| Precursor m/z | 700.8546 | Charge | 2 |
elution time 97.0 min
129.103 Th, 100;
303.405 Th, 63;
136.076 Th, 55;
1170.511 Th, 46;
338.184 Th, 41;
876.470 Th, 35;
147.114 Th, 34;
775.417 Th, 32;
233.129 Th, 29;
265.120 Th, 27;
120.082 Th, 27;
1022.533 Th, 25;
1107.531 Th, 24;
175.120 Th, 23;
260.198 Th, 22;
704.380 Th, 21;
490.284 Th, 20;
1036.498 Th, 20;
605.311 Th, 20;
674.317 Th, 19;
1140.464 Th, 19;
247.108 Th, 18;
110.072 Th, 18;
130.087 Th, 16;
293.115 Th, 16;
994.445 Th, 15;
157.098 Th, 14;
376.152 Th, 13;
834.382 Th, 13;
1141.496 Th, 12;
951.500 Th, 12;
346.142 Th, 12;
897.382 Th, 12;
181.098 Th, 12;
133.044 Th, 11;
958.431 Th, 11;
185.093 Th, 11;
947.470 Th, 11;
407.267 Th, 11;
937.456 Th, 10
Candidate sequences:
- SPGHAQTWEFLK, 99%
Modified residues: none | Formula: C65H93N17O18 | Monoisotopic mass: 1399.6884 Da | Bonds covered: 6 of 11 | Precursor neutral mass: 1399.695 Da
Assigned peaks:
147.114: y1
260.198: y2
407.267: y3
951.500: y7
1022.533: y8
185.093: b2
994.445: b9
129.103: y1-H2O
130.087: y1-NH3
704.380: y5-H2O
157.098: a2
110.072: imm H
120.082: imm F
Probably mixed in: EYAC(cam)TAVDMIAR/2 at m/z 700.32, with y1 175.120, b2 293.115, y4 490.284, y5 605.311, y7 775.417, y8 876.470, y9 1036.498, y10 1107.531

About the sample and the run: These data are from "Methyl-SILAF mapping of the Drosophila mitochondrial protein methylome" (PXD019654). Material from Drosophila melanogaster was analysed. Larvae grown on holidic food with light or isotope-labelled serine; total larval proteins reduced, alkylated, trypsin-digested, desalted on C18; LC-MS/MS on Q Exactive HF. The digestion used trypsin. The technique used to fragment the peptides was HCD.